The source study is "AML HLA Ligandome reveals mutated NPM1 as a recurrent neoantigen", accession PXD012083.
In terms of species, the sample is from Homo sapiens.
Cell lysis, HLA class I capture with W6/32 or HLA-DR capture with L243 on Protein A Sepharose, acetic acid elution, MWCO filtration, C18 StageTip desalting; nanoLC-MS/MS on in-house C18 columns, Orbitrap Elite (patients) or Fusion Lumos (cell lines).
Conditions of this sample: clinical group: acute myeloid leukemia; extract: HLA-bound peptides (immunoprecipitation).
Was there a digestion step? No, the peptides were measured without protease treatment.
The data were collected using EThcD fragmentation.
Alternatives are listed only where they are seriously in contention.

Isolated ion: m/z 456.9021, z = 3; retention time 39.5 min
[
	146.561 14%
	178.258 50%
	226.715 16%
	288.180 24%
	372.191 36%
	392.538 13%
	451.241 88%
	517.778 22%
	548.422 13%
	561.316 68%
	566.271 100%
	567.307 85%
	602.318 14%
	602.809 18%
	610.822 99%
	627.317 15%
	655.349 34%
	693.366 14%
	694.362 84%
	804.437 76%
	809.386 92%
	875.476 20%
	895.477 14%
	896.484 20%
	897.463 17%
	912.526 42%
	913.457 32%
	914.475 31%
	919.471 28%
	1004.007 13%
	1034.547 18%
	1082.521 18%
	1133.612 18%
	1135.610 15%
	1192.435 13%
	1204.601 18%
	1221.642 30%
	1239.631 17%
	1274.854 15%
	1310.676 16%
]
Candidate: NRYDKDKPVSF (confident)
Formula: C61H93N17O19
Calculated mass: 1367.6834 Da
Backbone bonds with an ion: 8 of 10
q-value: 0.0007
From protein: THAP domain-containing protein 1 (THAP1, Q9NVV9)
Position in protein: 12-22
Stretches of unproven order: N1-R2, K7-P8
Explained peaks: c(2) at 288.18, c(3) at 451.24, c(8)(2+) at 517.78, z(5) at 561.32, c(4) at 566.27, c(9)(2+) at 567.31, b(10)(2+) at 602.32, c(10)(2+) at 610.82, c(5) at 694.36, z(7) at 804.44, c(6) at 809.39, z(8) at 919.47, c(8) at 1034.55, z(9) at 1082.52, c(9) at 1133.61, z(10)+H at 1239.63